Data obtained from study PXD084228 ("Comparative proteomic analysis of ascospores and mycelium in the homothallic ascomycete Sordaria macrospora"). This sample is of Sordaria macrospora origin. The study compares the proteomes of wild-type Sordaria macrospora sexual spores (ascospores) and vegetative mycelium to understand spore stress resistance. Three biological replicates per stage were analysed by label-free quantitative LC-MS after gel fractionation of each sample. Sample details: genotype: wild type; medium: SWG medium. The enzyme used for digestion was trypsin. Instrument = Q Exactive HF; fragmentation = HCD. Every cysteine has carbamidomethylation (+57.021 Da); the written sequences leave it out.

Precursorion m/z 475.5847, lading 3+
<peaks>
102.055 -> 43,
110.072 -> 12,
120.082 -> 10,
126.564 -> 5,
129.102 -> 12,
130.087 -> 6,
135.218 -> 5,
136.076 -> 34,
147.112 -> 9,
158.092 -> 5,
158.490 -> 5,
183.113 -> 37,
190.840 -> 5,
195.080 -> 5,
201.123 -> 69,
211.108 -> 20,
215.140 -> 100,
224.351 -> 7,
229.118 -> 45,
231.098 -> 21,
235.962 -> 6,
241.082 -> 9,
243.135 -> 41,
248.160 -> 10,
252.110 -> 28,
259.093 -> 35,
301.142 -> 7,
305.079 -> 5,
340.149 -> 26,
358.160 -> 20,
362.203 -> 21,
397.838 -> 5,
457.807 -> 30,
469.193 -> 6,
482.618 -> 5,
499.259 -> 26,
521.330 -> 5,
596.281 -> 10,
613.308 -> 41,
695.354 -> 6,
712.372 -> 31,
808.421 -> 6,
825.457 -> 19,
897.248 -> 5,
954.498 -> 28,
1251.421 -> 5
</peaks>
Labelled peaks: y1 (147.112); y2 (248.160); y3 (362.203); y4 (499.259); y5 (613.308); y6 (712.372); y7 (825.457); y8 (954.498); b2 (243.135); y1-18 (129.102); y1-17 (130.087); y5-17 (596.281); b6-18 (695.354); a2 (215.140); EV-28 internal (201.123); EV-18 internal (211.108); EV internal (229.118); EE-28 internal (231.098); EE-18 internal (241.082); NH internal (252.110); EE internal (259.093); EEV-18 internal (340.149); EEV internal (358.160); Imm-E (102.055); Imm-H (110.072)
Likeliest peptide: LEEVELVNHNTK
Certainty: confident
Alternative assignments: -
PTMs: none
Molecular formula: C61H101N17O22
Theoretical neutral mass: 1423.7307 Da
Matched intensity: 77%
Bonds covered: 9 of 11
Protein match: NADH-cytochrome b5 reductase (SMACR_02843, A0A8S8ZPZ1)
Location: 99-110
Measured neutral mass: 1423.732 Da